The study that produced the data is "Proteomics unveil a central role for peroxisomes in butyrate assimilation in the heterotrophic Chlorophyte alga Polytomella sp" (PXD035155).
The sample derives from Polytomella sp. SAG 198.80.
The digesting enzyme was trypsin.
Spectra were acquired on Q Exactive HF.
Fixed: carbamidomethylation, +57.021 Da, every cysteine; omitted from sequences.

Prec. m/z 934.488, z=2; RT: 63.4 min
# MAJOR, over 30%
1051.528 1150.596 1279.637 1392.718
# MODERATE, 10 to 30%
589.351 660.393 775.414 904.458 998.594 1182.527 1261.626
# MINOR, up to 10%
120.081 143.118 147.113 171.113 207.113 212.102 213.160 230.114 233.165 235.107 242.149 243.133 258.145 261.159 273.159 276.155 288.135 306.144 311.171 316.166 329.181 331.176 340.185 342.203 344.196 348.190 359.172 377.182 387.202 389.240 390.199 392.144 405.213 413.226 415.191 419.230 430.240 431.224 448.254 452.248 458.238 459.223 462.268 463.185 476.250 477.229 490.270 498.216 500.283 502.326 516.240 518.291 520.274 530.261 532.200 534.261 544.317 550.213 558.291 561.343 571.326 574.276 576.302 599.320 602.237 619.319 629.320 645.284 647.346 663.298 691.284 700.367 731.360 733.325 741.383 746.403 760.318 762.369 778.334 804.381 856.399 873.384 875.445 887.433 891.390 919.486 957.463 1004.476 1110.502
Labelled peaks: y(1) (147.113), y(2) (276.155), y(3) (389.240), y(4) (502.326), y(5) (589.351), y(6) (660.393), y(7) (775.414), y(8) (904.458), y(9) (1051.528), y(10) (1150.596), y(12) (1392.718), b(2) (171.113), b(3) (242.149), b(4) (329.181), b(5) (476.250), y(2)-H2O (258.145), y(8)-NH3 (887.433), b(4)-H2O (311.171), b(5)-H2O (458.238), b(6)-H2O (571.326), b(7)-H2O (700.367), a(2) (143.118), a(5) (448.254), SF-CO internal (207.113), AAS-H2O internal (212.102), AAS internal (230.114), FI-CO internal (233.165), SF internal (235.107), IE internal (243.133), FI internal (261.159), ASF-H2O internal (288.135), ASF internal (306.144), IEV internal (342.203), SFI internal (348.190), AASF internal (377.182), FIE internal (390.199), FED internal (392.144), ASFI internal (419.230), FEDA internal (463.185), F immonium (120.081)
Peptide call: VAASFIEVFEDASLLEK (0.99)
Monoisotopic mass: 1866.9615 Da
Cleavages seen: 14 of 16
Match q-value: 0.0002
Protein match: TOG domain-containing protein (PPAR00522_LOCUS16125, A0A7S0VCH6)
Position in protein: 202-218
Order not shown by the fragments: V1-A2, I6-E7